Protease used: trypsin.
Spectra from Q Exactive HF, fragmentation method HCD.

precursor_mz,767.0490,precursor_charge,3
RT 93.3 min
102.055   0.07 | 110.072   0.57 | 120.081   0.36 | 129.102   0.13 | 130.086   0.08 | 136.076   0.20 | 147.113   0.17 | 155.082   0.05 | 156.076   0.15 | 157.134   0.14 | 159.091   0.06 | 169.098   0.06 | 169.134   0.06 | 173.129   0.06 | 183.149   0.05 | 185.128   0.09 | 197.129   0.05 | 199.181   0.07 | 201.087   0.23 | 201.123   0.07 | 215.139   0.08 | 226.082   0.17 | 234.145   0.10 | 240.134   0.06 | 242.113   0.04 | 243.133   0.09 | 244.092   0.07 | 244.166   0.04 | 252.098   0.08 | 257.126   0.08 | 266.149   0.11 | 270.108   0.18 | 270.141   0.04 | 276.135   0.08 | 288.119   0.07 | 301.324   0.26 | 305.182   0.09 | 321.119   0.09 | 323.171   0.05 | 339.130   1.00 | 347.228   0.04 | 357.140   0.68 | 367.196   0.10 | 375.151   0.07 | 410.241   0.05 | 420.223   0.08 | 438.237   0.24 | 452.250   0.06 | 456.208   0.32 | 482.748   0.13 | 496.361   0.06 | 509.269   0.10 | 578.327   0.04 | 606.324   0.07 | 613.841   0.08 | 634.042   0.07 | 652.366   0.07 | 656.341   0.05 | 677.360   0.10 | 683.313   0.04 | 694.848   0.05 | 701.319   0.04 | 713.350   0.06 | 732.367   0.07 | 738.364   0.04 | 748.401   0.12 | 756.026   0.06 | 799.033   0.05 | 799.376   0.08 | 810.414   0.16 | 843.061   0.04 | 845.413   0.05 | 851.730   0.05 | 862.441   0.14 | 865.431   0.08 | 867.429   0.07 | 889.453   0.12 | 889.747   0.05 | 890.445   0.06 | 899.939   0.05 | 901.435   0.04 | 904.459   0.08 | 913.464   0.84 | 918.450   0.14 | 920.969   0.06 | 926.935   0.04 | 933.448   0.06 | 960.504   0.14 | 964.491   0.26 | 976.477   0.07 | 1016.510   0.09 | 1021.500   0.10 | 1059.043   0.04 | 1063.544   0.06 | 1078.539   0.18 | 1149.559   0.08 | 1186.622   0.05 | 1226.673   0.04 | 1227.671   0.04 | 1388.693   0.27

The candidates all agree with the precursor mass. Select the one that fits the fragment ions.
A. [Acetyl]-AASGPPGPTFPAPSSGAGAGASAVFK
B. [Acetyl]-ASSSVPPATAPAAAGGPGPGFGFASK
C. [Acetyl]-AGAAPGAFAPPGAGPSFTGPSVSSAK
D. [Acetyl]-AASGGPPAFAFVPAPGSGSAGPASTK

It is B, [Acetyl]-ASSSVPPATAPAAAGGPGPGFGFASK. Count of matched b and y ions: 2 for A, 20 for B, 4 for C and 3 for D.

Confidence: secure, 99%
What each peak is: y_1 (147.113), y_2 (234.145), y_3 (305.182), y_4 (452.250), y_5 (509.269), y_6 (656.341), y_7 (713.350), y_8 (810.414), y_9 (867.429), y_10 (964.491), y_10++ (482.748), y_11 (1021.500), y_12 (1078.539), y_13 (1149.559), y_16 (1388.693), y_16++ (694.848), y_21++ (913.464), b_2 (201.087), b_3 (288.119), b_4 (375.151), y_1-H2O (129.102), y_1-NH3 (130.086), y_21-H2O++ (904.459), b_3-H2O (270.108), b_4-H2O (357.140), b_5-H2O (456.208), internal-APA (240.134), internal-AAGG (257.126), internal-PPA (266.149), internal-GFA (276.135), internal-PPAT (367.196), internal-PPATA (438.237), Imm-F (120.081)